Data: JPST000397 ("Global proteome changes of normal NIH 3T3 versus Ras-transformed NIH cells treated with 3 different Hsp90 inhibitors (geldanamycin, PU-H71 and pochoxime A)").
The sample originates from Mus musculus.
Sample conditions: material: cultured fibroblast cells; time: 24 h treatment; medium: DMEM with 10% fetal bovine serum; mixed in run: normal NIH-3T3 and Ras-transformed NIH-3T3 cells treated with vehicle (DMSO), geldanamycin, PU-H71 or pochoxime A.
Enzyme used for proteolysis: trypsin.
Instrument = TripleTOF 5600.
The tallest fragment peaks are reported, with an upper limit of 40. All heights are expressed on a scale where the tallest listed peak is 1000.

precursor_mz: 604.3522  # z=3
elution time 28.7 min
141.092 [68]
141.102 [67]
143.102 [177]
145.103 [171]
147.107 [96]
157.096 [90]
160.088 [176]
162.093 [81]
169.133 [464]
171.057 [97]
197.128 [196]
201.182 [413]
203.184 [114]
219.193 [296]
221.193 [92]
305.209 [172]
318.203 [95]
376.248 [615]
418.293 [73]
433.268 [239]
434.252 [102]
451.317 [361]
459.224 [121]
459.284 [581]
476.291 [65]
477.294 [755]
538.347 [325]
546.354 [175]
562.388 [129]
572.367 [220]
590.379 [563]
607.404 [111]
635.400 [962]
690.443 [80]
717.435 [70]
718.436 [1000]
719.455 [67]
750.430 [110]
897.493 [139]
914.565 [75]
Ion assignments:
- 451.317: y1 +K[iTRAQ8plex]
- 538.347: y2 +S
- 635.400: y3 +P
- 318.203: y3^2
- 750.430: y4 +D
- 897.493: y5 +F
- 376.248: b1 +[iTRAQ8plex]-A
- 477.294: b2 +T
- 590.379: b3 +I
- 718.436: b4 +Q
- 914.565: b6 +PV
- 459.284: b2-H2O
- 572.367: b3-H2O
- 562.388: a3
- 690.443: a4
- 169.133: int. PV-CO
- 197.128: int. PV
- 459.224: int. PVFD
- 305.209: cleaved tag
Potential peptides:
1. [iTRAQ8plex]-ATIQPVFDPSK[iTRAQ8plex] 99%
Chemical formula: C69[13C]14H135N19[15N]2O23; Error: -5.6 ppm; Protein: Filamin-C (Flnc, Q8VHX6); Location: 1148-1158; Residues whose order the peaks leave open: P5-V6